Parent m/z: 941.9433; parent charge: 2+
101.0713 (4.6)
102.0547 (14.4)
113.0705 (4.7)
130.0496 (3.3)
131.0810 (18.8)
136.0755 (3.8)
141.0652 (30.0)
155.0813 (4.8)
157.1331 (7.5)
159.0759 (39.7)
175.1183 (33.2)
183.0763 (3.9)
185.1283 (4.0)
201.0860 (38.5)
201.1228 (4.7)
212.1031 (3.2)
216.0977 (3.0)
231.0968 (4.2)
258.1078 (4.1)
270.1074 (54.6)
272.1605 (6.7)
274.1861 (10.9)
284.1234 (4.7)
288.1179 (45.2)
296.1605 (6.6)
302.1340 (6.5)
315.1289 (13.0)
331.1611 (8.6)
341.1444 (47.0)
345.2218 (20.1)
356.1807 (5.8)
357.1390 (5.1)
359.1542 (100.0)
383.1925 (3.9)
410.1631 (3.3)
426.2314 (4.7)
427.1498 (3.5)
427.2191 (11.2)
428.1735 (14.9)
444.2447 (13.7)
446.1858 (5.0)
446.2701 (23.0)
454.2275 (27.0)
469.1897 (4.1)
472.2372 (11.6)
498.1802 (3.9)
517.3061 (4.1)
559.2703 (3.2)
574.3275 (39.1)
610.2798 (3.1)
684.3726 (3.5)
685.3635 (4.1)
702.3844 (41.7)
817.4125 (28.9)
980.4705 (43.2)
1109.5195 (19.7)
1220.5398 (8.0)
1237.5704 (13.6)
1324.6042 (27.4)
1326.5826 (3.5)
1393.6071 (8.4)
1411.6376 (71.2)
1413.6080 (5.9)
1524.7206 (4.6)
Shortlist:
1. GTEAISSQEYDQGATAVR [0.99]
PTMs: none
Molecular formula: C77H123N23O32
Precursor error: +0.8 ppm
Bonds covered: 16 of 17
Interpreted peaks:
359.1542 b4
1411.6376 y13
270.1074 b3-H2O
341.1444 b4-H2O
288.1179 b3
980.4705 y9
702.3844 y7
159.0759 b2
574.3275 y6
201.0860 int. EA
175.1183 y1
141.0652 b2-H2O
817.4125 y8
1324.6042 y12
454.2275 b5-H2O
446.2701 y4
345.2218 y3
1109.5195 y10
131.0810 a2
102.0547 E immonium
444.2447 a5
1237.5704 y11
472.2372 b5
274.1861 y2
331.1611 a4
1220.5398 y11-NH3
157.1331 int. AI-CO
272.1605 int. AIS
302.1340 int. TEA
201.1228 int. IS
284.1234 int. TEA-H2O
1524.7206 y14
101.0713 Q immonium
231.0968 int. TE
258.1078 int. QE
685.3635 y7-NH3
517.3061 y5
185.1283 int. AI
183.0763 int. EA-H2O
136.0755 Y immonium
684.3726 y7-H2O
559.2703 b6
610.2798 y11-H2O++
216.0977 int. SQ

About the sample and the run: The protease used was trypsin. Data acquired on Q Exactive. Where isotope peaks gave a fragment's charge, it was converted to its singly charged m/z.